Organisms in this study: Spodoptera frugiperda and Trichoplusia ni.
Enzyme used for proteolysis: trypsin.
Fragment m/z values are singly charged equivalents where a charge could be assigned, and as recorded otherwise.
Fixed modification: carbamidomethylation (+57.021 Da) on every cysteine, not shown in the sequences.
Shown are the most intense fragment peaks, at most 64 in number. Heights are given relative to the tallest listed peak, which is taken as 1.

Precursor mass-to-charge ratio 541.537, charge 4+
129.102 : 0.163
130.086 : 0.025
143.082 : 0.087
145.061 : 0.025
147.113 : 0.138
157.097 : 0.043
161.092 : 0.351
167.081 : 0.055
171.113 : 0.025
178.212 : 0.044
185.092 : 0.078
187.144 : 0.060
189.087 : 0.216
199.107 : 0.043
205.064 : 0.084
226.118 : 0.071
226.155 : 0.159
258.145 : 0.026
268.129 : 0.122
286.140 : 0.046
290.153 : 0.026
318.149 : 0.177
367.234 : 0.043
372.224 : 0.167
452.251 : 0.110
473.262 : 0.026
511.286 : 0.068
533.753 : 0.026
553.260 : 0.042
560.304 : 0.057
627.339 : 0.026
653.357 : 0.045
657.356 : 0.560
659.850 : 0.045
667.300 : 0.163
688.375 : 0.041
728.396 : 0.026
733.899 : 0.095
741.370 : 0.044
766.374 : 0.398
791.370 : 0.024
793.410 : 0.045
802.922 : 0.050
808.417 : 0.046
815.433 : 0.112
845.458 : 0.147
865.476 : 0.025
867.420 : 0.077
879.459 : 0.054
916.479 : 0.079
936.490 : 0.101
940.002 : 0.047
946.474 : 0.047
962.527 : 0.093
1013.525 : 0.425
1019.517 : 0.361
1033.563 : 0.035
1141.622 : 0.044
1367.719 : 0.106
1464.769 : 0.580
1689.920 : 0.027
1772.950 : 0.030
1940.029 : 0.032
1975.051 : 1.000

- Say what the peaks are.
  129.102 → y1-H2O
130.086 → y1-NH3
147.113 → y1
157.097 → int SP-CO
161.092 → a2
167.081 → int SP-H2O
171.113 → int TP-CO
185.092 → int SP
189.087 → b2
199.107 → int TP
226.118 → int PQ
226.155 → int PK
258.145 → a3
268.129 → b3-H2O
286.140 → b3
372.224 → y3
452.251 → int KPPE
511.286 → int PSTPK
553.260 → b6-H2O
560.304 → y5
657.356 → y6
728.396 → y7
793.410 → b16-H2O^2
815.433 → y8
845.458 → y16^2
916.479 → y9
1013.525 → y10
1141.622 → y11
1367.719 → y13
1464.769 → y14
1689.920 → y16
1772.950 → y17-H2O
1975.051 → y19

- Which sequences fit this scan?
  TSPSTPKPPEKPTSAPSTPQK
Confidence: 99%
Not ruled out: none close

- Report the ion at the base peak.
  m/z 1975.051, ion y19, the last 19 residues (PSTPKPPEKPTSAPSTPQK), charge 1+.

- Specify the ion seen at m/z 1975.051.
  The m/z 1975.051 peak is y19, meaning the last 19 residues (PSTPKPPEKPTSAPSTPQK), charge 1+.

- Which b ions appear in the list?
  b2 and b3.

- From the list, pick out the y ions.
  y1, y3, y5, y6, y7, y8, y9, y10, y11, y13, y14, y16 and y19.